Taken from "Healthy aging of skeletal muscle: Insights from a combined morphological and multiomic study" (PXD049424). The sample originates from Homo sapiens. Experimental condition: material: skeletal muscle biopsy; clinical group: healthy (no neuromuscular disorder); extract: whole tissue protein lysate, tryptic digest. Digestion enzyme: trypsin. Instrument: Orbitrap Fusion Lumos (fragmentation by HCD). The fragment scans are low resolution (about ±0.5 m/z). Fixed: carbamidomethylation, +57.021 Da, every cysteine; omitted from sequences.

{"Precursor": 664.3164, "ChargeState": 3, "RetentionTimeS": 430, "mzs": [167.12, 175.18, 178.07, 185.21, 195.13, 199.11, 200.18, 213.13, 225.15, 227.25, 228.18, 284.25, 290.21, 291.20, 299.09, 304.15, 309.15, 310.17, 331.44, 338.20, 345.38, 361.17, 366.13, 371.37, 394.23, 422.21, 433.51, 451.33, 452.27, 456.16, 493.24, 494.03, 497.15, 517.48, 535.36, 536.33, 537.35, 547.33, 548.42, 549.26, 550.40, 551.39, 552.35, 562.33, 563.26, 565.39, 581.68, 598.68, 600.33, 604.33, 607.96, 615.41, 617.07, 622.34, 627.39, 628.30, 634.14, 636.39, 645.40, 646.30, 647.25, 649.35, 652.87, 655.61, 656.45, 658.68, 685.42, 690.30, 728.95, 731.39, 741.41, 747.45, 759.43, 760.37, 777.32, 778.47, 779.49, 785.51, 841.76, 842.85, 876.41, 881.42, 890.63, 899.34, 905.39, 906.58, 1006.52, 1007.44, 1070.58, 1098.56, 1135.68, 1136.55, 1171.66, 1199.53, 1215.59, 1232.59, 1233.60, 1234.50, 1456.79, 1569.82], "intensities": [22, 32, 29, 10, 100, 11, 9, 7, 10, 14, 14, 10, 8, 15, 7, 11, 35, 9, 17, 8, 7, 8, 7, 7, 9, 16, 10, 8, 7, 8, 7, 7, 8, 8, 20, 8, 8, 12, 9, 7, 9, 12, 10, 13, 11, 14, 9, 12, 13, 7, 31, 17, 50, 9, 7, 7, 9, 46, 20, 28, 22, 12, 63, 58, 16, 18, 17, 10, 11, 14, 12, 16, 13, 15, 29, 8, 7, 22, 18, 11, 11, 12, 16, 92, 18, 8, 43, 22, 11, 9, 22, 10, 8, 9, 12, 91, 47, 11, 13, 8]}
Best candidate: GHNILSHPETQSQNSADR
Est. probability: 99%
Chemical formula: C80H127N29O31
Intensity explained: 54%
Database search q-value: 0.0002
Protein match: Cardiomyopathy-associated protein 5 (CMYA5, Q8N3K9)
Protein positions: 3121-3138
Protein's organism: Homo sapiens
Precursor neutral mass: 1989.927 Da
Labelled peaks:
167.12	a2
175.18	y1
195.13	b2
290.21	y2
291.20	b3-H2O
309.15	b3
361.17	y3
394.23	a4
422.21	b4
493.24	b9(2+)
535.36	b5
536.33	b5 isotope
562.33	y5
604.33	b6-H2O
607.96	b11(2+)
617.07	y11(2+)
622.34	b6
658.68	p-H2O(3+)
685.42	y12(2+)
690.30	y6
728.95	y13(2+)
731.39	a7
741.41	b7-H2O
759.43	b7
760.37	y7-NH3
777.32	y7
778.47	y7 isotope
785.51	y14(2+)
899.34	y16(2+)
905.39	y8
906.58	y8 isotope
1006.52	y9
1007.44	y9 isotope
1135.68	y10
1136.55	y10 isotope
1215.59	y11-NH3
1232.59	y11
1233.60	y11 isotope
1456.79	y13
1569.82	y14